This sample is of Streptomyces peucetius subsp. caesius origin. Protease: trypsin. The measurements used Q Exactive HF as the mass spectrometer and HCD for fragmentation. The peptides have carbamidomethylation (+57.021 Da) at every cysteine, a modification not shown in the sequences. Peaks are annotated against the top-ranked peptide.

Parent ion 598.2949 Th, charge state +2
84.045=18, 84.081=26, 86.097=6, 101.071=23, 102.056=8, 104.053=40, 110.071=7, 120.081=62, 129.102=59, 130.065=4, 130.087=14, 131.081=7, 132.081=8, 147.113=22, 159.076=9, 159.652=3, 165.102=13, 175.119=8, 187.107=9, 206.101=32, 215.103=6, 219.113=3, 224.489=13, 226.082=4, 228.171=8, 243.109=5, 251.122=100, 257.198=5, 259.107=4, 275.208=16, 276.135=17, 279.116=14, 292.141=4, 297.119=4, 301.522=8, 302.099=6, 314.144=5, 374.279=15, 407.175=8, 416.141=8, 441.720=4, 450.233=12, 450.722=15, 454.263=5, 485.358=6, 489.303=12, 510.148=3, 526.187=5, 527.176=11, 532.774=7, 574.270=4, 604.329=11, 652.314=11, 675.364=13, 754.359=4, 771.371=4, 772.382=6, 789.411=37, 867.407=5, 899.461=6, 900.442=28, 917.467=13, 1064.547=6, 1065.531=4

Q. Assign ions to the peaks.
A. y(1) +K (147.113); y(2) +K (275.208); y(3) +V (374.279); y(4) +D (489.303); y(5) +D (604.329); y(6) +A (675.364); y(7) +N (789.411); y(8) +Q (917.467); y(9) +F (1064.547); y(9)²⁺ (532.774); b(2) +MF (279.116); b(3) +Q (407.175); y(1)-H2O (129.102); y(1)-NH3 (130.087); y(2)-H2O (257.198); y(7)-NH3 (772.382); y(8)-H2O (899.461); y(8)-NH3 (900.442); y(8)-H2O²⁺ (450.233); y(8)-NH3²⁺ (450.722); a(2) (251.122); DV-CO internal (187.107); DV internal (215.103); VK internal (228.171); QN internal (243.109); FQ internal (276.135); ADD internal (302.099); QNA internal (314.144); NADD internal (416.141); imm Q-NH3 (84.045); imm K-NH3 (84.081); imm Q (101.071); imm M (104.053); imm F (120.081)

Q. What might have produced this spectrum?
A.
  MFQNADDVKK: near certain

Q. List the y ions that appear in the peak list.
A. y1, y2, y3, y4, y5, y6, y7, y8 and y9.